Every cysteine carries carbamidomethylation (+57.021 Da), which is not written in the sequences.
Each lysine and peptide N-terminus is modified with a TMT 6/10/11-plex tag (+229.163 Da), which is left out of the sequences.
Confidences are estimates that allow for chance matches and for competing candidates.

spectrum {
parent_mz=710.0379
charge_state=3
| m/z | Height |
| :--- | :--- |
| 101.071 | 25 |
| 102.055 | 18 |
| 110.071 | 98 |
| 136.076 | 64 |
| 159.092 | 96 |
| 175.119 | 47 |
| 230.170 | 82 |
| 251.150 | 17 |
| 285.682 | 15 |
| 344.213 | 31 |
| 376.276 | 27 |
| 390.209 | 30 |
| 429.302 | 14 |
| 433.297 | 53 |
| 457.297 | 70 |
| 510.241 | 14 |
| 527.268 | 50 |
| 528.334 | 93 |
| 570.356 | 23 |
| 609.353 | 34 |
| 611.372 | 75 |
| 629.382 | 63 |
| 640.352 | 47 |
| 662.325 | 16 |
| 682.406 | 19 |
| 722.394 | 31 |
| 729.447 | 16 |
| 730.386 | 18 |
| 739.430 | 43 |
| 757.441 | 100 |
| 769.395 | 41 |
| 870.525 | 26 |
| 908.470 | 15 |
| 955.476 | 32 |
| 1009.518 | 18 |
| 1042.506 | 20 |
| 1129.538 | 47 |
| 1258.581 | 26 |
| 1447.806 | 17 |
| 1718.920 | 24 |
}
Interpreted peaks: 175.119 y1 | 390.209 y3 | 527.268 y4 | 640.352 y5 | 769.395 y6 | 955.476 y7 | 1042.506 y8 | 1129.538 y9 | 1258.581 y10 | 344.213 b1 | 457.297 b2 | 528.334 b3 | 629.382 b4 | 757.441 b5 | 870.525 b6 | 510.241 y4-NH3 | 611.372 b4-H2O | 739.430 b5-H2O | 429.302 a2 | 729.447 a5 | 251.150 int(LH) | 101.071 imm Q | 102.055 imm E | 110.071 imm H | 159.092 imm W | 230.170 tag ion
Shortlist:
1. NIATQLESSWELHTNR | very high
Calculated mass: 2127.0912 Da
Share of listed intensity explained: 76%
Bond coverage: 14 of 15
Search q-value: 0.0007
Observed mass: 2127.092 Da
Order not shown by the fragments: T14-N15

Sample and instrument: The specimen is from Homo sapiens. Conditions of this sample: material: esophageal biopsy; multiplexed: Barrett's esophagus, paired adjacent normal and non-Barrett's control biopsies. Digestion enzyme: trypsin. Mass spectrometer used: Q Exactive HF-X. Multiply charged fragments may be listed at their singly charged m/z, since the data were charge-deconvoluted.